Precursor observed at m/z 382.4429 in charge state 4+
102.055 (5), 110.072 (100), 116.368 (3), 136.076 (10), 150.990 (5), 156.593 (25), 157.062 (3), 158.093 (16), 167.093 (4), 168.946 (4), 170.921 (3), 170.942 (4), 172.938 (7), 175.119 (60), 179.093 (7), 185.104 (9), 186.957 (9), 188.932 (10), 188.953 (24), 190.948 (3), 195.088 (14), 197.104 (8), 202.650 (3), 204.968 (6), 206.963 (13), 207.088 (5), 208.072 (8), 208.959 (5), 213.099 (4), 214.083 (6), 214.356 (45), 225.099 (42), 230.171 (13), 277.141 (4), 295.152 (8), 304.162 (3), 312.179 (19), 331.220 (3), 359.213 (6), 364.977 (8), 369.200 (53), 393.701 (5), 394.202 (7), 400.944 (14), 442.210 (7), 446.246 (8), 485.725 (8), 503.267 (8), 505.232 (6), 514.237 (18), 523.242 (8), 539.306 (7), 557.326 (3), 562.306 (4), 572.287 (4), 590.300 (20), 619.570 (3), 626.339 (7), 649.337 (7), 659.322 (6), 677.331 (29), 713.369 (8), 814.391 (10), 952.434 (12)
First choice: [TMT6plex]-ESGSSHSSGLGHR
Match probability: 99%
Chemical formula: C58[13C]4H100N21[15N]O23 | Explained intensity: 69% | Species: Homo sapiens | Observed mass: 1525.742 Da | Termini: one end was not made by the enzyme
Fragment matches: 175.12 [y1], 312.18 [y2], 156.59 [y2^2], 369.20 [y3], 185.10 [y3^2], 539.31 [y5], 626.34 [y6], 713.37 [y7], 359.21 [b1], 446.25 [b2], 503.27 [b3], 590.30 [b4], 677.33 [b5], 814.39 [b6], 523.24 [b9^2], 158.09 [y1-NH3], 295.15 [y2-NH3], 572.29 [b4-H2O], 659.32 [b5-H2O], 442.21 [b7-H2O^2], 485.73 [b8-H2O^2], 514.24 [b9-H2O^2], 331.22 [a1], 562.31 [a4], 649.34 [a5], 167.09 [int(GH-CO)], 195.09 [int(GH)], 197.10 [int(SH-CO)], 207.09 [int(SH-H2O)], 225.10 [int(SH)], 102.06 [imm(E)], 110.07 [imm(H)], 230.17 [whole tag]

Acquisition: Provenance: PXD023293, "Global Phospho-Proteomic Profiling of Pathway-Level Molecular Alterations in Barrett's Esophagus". Material from Homo sapiens was analysed. The sample: material: esophageal biopsy; multiplexed: Barrett's esophagus, paired adjacent normal and non-Barrett's control biopsies. Digestion: trypsin. MS instrument: Q Exactive HF-X. Charge deconvolution was applied to those fragments whose charge was readable.